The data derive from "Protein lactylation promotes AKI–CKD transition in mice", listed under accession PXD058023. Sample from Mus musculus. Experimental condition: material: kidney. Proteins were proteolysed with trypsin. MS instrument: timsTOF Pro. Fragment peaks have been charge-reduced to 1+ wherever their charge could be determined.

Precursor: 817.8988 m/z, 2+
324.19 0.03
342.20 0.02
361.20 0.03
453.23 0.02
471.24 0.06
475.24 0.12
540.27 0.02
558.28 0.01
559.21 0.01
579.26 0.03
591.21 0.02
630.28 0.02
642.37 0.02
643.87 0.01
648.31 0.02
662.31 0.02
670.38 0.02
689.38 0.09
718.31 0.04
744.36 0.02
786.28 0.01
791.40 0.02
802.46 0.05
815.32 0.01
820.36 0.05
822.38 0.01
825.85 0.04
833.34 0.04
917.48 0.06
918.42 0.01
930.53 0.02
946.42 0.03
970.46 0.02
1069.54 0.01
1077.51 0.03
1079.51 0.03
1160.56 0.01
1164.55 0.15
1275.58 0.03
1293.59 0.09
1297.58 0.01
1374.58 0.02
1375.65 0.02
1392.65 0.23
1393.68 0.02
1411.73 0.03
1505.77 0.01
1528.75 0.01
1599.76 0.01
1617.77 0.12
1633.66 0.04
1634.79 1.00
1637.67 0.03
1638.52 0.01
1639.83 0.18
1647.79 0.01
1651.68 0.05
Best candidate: EIVESC[+57.0215]DLK[+86.0368]NWR
Conf.: 90%
Mods: carbamidomethylation on C6 and hydroxyisobutyrylation on K9 | Chemical formula: C70H111N19O24S | Calculated mass: 1633.7770 Da | Precursor mass error: +3.7 ppm | Bonds covered: 10 of 11 | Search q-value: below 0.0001 | From protein: Protein transport protein Sec31A (Sec31a, Q3UPL0) | Observed mass: 1633.783 Da
Assigned peaks: [(361.20, "y2"), (475.24, "y3"), (689.38, "y4"), (802.46, "y5"), (917.48, "y6"), (1077.51, "y7"), (1164.55, "y8"), (1293.59, "y9"), (1392.65, "y10"), (1505.77, "y11"), (342.20, "b3"), (471.24, "b4"), (558.28, "b5"), (718.31, "b6"), (833.34, "b7"), (946.42, "b8"), (1160.56, "b9"), (1275.58, "y9-H2O"), (1375.65, "y10-NH3"), (744.36, "y11-H2O++"), (324.19, "b3-H2O"), (453.23, "b4-H2O"), (540.27, "b5-H2O"), (815.32, "b7-H2O"), (918.42, "a8"), (1634.79, "precursor")]